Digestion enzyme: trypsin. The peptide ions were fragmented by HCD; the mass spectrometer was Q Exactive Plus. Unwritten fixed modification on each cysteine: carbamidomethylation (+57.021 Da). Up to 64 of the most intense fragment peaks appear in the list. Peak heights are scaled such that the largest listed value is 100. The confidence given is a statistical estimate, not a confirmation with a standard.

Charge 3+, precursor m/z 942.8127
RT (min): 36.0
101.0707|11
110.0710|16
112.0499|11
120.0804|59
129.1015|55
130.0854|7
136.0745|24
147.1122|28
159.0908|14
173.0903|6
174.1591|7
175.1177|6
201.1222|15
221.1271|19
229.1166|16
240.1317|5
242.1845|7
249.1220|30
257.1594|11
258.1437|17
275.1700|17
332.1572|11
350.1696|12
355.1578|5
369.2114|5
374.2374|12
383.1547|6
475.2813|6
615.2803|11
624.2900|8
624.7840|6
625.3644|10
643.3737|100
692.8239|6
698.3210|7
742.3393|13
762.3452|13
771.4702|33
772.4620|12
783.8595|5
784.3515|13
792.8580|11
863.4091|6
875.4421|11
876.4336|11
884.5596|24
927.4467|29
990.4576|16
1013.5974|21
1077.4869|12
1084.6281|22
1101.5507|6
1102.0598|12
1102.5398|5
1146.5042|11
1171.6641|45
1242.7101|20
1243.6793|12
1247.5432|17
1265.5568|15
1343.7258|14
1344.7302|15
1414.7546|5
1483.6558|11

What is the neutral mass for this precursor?
It is 2825.416 Da, since (m/z − 1.00728) × 3 gives that value.

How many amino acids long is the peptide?
The peptide is 26 residues long.

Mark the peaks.
147.1122 -> y1, 275.1700 -> y2, 374.2374 -> y3, 475.2813 -> y4, 643.3737 -> y6, 771.4702 -> y7, 884.5596 -> y8, 1013.5974 -> y9, 1084.6281 -> y10, 1171.6641 -> y11, 1242.7101 -> y12, 1343.7258 -> y13, 1414.7546 -> y14, 1101.5507 -> y21++, 249.1220 -> b2, 350.1696 -> b3, 762.3452 -> b6, 875.4421 -> b7, 990.4576 -> b8, 1077.4869 -> b9, 1265.5568 -> b11, 1483.6558 -> b13, 742.3393 -> b13++, 792.8580 -> b14++, 129.1015 -> y1-H2O, 130.0854 -> y1-NH3, 257.1594 -> y2-H2O, 258.1437 -> y2-NH3, 625.3644 -> y6-H2O, 332.1572 -> b3-H2O, 1146.5042 -> b10-H2O, 1247.5432 -> b11-H2O, 624.2900 -> b11-H2O++, 624.7840 -> b11-NH3++, 698.3210 -> b12-NH3++, 783.8595 -> b14-H2O++, 784.3515 -> b14-NH3++, 221.1271 -> a2, 173.0903 -> int AT, 201.1222 -> int TV, 229.1166 -> int LD, 242.1845 -> int LK, 369.2114 -> int PATV, 101.0707 -> imm Q, 110.0710 -> imm H, 120.0804 -> imm F, 1102.0598 -> y21++ 13C, 1344.7302 -> y13 13C

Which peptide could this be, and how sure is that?
TFTFQHLDSSTFATASAELKPATVQK (confident, 99%)

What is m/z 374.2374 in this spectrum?
It is y3 at m/z 374.2374: the last 3 residues (VQK), charge 1+.

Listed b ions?
b2, b3, b6, b7, b8, b9, b11, b13 and b14.